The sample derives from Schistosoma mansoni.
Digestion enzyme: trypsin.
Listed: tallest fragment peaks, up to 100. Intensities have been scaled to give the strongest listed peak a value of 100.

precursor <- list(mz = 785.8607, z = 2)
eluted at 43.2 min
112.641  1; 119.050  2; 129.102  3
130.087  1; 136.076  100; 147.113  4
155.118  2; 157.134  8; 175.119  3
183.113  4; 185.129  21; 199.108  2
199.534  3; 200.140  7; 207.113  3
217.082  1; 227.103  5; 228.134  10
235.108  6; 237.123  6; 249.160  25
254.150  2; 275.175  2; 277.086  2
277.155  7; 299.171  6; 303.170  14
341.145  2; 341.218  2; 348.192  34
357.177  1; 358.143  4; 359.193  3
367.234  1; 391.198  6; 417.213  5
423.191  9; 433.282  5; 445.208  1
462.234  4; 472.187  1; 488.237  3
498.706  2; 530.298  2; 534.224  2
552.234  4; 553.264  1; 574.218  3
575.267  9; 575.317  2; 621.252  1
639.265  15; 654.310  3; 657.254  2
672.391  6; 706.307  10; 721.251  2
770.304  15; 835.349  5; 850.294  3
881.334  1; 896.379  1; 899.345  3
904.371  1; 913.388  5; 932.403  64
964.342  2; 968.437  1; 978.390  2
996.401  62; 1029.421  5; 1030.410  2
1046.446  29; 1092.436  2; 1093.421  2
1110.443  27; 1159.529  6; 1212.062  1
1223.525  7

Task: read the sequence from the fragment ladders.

Precursor (2+) at m/z 785.8607: neutral mass 1569.707 Da.

Stepping through the y ions from the C-terminus, beginning from water plus a proton (19.018):
y1 147.113: +128.095 = K
y3 423.191: +276.078 = a gap (could be E + M(+15.99), in either order)
y4 552.234: +129.043 = E
y5 639.265: +87.031 = S
y6 770.304: +131.039 = M
y7 899.345: +129.041 = E
y8 996.401: +97.056 = P
y9 1110.443: +114.042 = N
y10 1223.525: +113.082 = L/I
From the last y ion up to MH+: 347.19 = an open gap

The b ions, taken from the N-terminus, build up from a proton (1.007):
b2 185.129: +184.122 = a gap (could be A + L/I, in either order)
b3 348.192: +163.063 = Y
b5 575.317: +227.125 = a gap (could be A + R, or L/I + N, or Q + V, in either order)

What the steps support is {184.122}YLNPEMSE{276.078}K; they leave the rest open. Any L could be I.

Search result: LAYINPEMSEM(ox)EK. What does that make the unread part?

- LA: calculated 184.121, observed 184.122
- M(ox)E: calculated 276.078, observed 276.078
The whole peptide comes to 1569.705 Da, against 1569.707 measured.

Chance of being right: 99%
Labelled peaks:
147.113 → y1
423.191 → y3
552.234 → y4
639.265 → y5
770.304 → y6
899.345 → y7
996.401 → y8
498.706 → y8++
1110.443 → y9
1223.525 → y10
185.129 → b2
348.192 → b3
575.317 → b5
129.102 → y1-H2O
130.087 → y1-NH3
359.193 → y3-CH4SO
488.237 → y4-CH4SO
534.224 → y4-H2O
575.267 → y5-CH4SO
621.252 → y5-H2O
706.307 → y6-CH4SO
835.349 → y7-CH4SO
881.334 → y7-H2O
932.403 → y8-CH4SO
978.390 → y8-H2O
1046.446 → y9-CH4SO
1092.436 → y9-H2O
1093.421 → y9-NH3
1159.529 → y10-CH4SO
157.134 → a2
199.108 → int. PE-CO
200.140 → int. IN-CO
207.113 → int. AY-CO
217.082 → int. SE
227.103 → int. PE
228.134 → int. IN
235.108 → int. AY
249.160 → int. YI-CO
277.086 → int. EM(ox)
277.155 → int. YI
341.145 → int. NPE
358.143 → int. PEM
391.198 → int. YIN
462.234 → int. AYIN
472.187 → int. NPEM
574.218 → int. PEMSE
721.251 → int. PEMSEM(ox)
136.076 → imm(Y)